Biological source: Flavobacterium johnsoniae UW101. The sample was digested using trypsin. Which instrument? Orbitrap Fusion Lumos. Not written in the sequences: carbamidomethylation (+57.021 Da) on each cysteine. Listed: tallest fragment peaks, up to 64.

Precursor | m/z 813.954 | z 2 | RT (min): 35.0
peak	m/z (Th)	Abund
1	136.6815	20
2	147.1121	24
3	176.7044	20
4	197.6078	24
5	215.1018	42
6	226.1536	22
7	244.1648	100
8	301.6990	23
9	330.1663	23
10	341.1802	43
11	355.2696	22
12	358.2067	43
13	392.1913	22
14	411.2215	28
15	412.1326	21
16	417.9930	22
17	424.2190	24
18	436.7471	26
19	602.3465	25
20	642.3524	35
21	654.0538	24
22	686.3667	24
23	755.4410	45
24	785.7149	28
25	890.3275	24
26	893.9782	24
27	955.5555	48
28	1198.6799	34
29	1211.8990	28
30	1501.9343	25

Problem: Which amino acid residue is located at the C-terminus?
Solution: Lysine, K.

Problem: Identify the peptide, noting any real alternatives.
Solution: VDLTDKTVIGNINPK
ID confidence: secure, 99%
Alternative assignments: none

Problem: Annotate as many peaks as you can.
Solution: y2 at 244.1648; y9 at 955.5555; y7 at 755.4410; y3 at 358.2067; y3-NH3 at 341.1802; b2 at 215.1018; y6 at 642.3524; y11 at 1198.6799; b4-H2O at 411.2215; y1 at 147.1121; int(DLT) at 330.1663; y2-H2O at 226.1536

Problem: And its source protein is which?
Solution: SusC-like TonB-dependent receptor (Fjoh_0185, A5FNK1), residues 884 to 898.

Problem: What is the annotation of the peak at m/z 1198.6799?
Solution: Peak at m/z 1198.6799, assigned y11: the last 11 residues (DKTVIGNINPK), charge 1+.

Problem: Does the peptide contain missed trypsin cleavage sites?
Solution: The sequence shows 1: after K6.

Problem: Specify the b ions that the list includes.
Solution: b2.